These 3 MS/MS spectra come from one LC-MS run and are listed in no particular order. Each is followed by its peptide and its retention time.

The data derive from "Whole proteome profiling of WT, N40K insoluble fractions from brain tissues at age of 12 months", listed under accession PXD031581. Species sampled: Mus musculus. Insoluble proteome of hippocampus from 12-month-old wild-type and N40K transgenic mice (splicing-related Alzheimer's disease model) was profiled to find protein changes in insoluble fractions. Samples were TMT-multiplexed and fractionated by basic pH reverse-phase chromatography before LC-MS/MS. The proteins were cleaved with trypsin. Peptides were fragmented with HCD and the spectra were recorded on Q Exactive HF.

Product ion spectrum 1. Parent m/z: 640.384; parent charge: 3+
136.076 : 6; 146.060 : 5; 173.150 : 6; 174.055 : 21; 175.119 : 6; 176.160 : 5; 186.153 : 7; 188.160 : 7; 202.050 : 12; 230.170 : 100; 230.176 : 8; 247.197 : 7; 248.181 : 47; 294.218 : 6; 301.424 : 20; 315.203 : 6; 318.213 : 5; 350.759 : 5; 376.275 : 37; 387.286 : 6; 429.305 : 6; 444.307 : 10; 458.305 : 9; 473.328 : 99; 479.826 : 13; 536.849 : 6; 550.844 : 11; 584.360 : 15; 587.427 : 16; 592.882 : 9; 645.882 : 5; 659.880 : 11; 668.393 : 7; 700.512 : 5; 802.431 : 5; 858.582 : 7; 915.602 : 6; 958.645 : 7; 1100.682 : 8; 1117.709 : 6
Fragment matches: 376.275 = y1 +K(tmt); 473.328 = y2 +P; 587.427 = b1 +(tmt)-K(tmt); 294.218 = b1 2+; 700.512 = b2 +L; 350.759 = b2 2+; 858.582 = b4 +TG; 915.602 = b5 +G; 458.305 = b5 2+; 1100.682 = b7 +AN; 550.844 = b7 2+; 659.880 = b8 2+ +W(diox); 584.360 = y3-NH3; 802.431 = y4-NH3; 230.170 = tag ion
Candidates:
  (tmt)-K(tmt)LTGGANW(diox)QPK(tmt) (probable)
RT: 38.4 min

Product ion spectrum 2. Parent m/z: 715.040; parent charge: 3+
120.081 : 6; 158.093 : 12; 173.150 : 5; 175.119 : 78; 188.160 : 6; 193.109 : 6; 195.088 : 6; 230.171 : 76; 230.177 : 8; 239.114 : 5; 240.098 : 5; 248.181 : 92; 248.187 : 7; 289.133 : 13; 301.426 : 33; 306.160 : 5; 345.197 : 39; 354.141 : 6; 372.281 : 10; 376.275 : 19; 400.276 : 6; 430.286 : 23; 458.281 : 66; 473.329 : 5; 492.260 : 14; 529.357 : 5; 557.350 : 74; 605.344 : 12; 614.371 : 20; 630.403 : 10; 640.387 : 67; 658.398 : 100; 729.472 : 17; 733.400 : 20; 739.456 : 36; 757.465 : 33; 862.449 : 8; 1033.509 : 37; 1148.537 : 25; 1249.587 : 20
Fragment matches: 175.119 = y1 +R; 306.160 = y2 +M; 492.260 = y4 +SV; 605.344 = y5 +L; 733.400 = y6 +Q; 862.449 = y7 +E; 1033.509 = y9 +GN; 1148.537 = y10 +D; 1249.587 = y11 +T; 345.197 = b1 +(tmt)-D; 458.281 = b2 +L; 557.350 = b3 +V; 658.398 = b4 +T; 757.465 = b5 +V; 158.093 = y1-NH3; 289.133 = y2-NH3; 640.387 = b4-H2O; 739.456 = b5-H2O; 430.286 = a2; 529.357 = a3; 630.403 = a4; 729.472 = a5; 239.114 = int(HT); 354.141 = int(HTD); 230.171 = tag ion
Candidates:
  (tmt)-DLVTVHTDGNEQLSVMR (secure)
RT: 46.8 min

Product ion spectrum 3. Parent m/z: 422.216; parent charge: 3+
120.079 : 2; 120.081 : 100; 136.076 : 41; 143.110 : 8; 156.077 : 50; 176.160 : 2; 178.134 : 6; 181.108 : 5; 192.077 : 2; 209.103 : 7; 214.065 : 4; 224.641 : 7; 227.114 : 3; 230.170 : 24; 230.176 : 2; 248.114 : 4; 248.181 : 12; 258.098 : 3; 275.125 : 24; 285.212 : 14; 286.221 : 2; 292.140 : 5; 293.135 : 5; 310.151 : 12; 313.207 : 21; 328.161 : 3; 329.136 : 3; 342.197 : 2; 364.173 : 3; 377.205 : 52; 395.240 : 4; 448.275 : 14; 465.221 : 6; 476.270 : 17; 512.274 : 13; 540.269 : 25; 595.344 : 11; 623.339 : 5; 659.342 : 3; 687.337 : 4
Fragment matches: 156.077 = y1 +H; 293.135 = y2 +H; 364.173 = y3 +A; 465.221 = y4 +T; 377.205 = b1 +(tmt)-M(ox); 540.269 = b2 +Y; 687.337 = b3 +F; 275.125 = y2-H2O; 476.270 = b2-CH4SO; 623.339 = b3-CH4SO; 512.274 = a2; 659.342 = a3; 181.108 = int(AH-CO); 209.103 = int(AH); 292.140 = int(TAH-H2O); 310.151 = int(TAH); 120.081 = imm. F; 136.076 = imm. Y; 230.170 = tag ion
Candidates:
  (tmt)-M(ox)YFLTAHH (secure)
RT: 34.2 min